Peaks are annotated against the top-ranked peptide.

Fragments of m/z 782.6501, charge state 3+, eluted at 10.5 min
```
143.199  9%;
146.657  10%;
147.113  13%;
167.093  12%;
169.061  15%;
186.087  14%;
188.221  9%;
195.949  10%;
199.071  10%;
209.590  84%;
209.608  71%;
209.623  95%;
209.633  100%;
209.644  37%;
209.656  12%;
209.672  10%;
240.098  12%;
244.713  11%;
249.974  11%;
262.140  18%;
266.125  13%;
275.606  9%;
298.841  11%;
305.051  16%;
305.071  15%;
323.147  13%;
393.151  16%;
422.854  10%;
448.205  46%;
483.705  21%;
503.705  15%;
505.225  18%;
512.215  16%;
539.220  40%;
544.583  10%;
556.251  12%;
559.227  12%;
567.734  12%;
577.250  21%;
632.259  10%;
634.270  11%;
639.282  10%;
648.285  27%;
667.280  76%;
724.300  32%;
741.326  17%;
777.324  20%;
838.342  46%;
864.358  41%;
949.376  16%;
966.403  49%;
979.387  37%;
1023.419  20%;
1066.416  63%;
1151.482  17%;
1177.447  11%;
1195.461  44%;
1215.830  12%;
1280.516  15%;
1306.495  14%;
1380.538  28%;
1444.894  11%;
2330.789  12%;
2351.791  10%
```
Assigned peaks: y1 +K (147.113), y2 +D (262.140), y4 +GE (448.205), y5 +E (577.250), y6 +A (648.285), y7 +E (777.324), y8 +S (864.358), y9 +D (979.387), y10 +S (1066.416), y11 +E (1195.461), y13 +GQ (1380.538), b2 +H(cam)Q (323.147), b4 +SE (539.220), b5 +Q (667.280), b6 +G (724.300), b7 +N (838.342), b8 +Q (966.403), b8²⁺ (483.705), b9 +G (1023.419), b9²⁺ (512.215), b10 +Q (1151.482), b11 +E (1280.516), y11-H2O (1177.447), y12-NH3 (1306.495), b3-NH3 (393.151), b8-NH3 (949.376), b9-NH3²⁺ (503.705), b10-NH3²⁺ (567.734), b11-NH3²⁺ (632.259), a1 (167.093), a5 (639.282), int QG (186.087)
Candidates:
  H(cam)QSEQGNQGQESDSEAEGEDK, probability 50%
  (cam)-HQSEQGNQGQESDSEAEGEDK, probability 15%
  HQSE(cam)QGNQGQESDSEAEGEDK, probability 5%
The doubt is over which residue is modified.

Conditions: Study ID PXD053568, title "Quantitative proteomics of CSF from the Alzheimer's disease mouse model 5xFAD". The sample was obtained from Mus musculus. Conditions of this sample: material: cerebrospinal fluid. The digest was prepared with trypsin. Acquisition: HCD on Q Exactive HF.